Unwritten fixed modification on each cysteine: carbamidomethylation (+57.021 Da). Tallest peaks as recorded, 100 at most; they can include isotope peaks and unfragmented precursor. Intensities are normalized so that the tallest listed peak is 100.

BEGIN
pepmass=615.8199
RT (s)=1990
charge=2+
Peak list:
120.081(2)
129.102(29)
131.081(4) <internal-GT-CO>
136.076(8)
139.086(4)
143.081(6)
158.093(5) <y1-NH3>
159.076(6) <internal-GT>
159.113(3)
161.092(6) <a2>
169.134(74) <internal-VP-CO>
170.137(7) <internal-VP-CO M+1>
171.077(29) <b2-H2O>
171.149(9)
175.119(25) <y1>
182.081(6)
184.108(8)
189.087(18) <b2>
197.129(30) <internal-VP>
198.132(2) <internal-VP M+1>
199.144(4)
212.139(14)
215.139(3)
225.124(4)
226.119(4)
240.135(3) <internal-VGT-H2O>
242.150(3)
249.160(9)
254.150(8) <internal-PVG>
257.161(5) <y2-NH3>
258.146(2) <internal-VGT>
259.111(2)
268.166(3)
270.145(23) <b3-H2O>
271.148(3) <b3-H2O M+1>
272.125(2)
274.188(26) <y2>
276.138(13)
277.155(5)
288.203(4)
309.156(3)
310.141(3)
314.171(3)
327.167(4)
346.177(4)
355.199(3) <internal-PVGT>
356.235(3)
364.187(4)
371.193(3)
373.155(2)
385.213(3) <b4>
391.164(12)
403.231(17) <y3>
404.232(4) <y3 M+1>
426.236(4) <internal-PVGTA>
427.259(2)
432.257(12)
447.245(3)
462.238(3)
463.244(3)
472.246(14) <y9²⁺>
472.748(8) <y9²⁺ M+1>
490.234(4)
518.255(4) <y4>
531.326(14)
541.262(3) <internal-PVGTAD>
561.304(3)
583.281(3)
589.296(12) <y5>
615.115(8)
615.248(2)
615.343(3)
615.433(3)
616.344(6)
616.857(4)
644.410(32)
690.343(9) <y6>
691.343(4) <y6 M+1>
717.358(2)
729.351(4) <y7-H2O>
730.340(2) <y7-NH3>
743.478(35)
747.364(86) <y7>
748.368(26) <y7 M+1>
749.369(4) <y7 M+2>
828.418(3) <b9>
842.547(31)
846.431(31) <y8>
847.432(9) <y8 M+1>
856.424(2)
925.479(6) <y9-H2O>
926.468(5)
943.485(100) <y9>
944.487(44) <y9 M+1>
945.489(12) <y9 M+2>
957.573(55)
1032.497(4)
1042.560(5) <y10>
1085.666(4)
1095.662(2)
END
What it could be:
1. STVPVGTADEVR, 99%
Elemental formula: C51H87N15O20 | Calculated monoisotopic mass: 1229.6252 Da | Intensity explained: 61% | Cleavages seen: 10 of 11 | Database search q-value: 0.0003 | Measured neutral mass: 1229.625 Da | Order not fixed by the main ion series: S1-T2

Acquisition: Sample details: organism: Clostridium kluyveri-dominated enrichment culture; material: cell pellet; medium: mineral medium. Enzyme used for proteolysis: trypsin. Tandem mass spectra were obtained on Q Exactive by means of HCD fragmentation.